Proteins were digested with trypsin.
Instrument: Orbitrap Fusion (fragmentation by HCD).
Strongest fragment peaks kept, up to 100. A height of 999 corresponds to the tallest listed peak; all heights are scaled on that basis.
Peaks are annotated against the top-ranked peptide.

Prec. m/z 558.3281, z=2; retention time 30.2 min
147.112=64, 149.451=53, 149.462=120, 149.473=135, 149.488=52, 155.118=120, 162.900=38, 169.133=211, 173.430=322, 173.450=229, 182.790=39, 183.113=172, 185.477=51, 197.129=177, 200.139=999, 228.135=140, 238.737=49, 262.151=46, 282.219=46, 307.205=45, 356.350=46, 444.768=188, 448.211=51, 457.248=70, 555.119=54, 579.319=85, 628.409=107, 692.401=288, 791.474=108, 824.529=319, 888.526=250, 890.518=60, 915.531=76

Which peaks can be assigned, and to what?
| m/z | ion |
|---|---|
| 147.112 | y1 |
| 169.133 | int. PV-CO |
| 197.129 | int. PV |
| 200.139 | a2 |
| 228.135 | b2 |
| 444.768 | y8++ |
| 457.248 | int. PVIM(ox) |
| 579.319 | y5 |
| 628.409 | y6-CH4SO |
| 692.401 | y6 |
| 791.474 | y7 |
| 824.529 | y8-CH4SO |
| 888.526 | y8 |

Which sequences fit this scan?
NIPVIM(ox)LTAK (99%)

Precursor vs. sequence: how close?
The calculated value is m/z 558.3283, and the resulting error is -0.3 ppm.

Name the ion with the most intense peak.
The ion a2 accounts for m/z 200.139: the first 2 residues (NI), charge 1+, minus CO.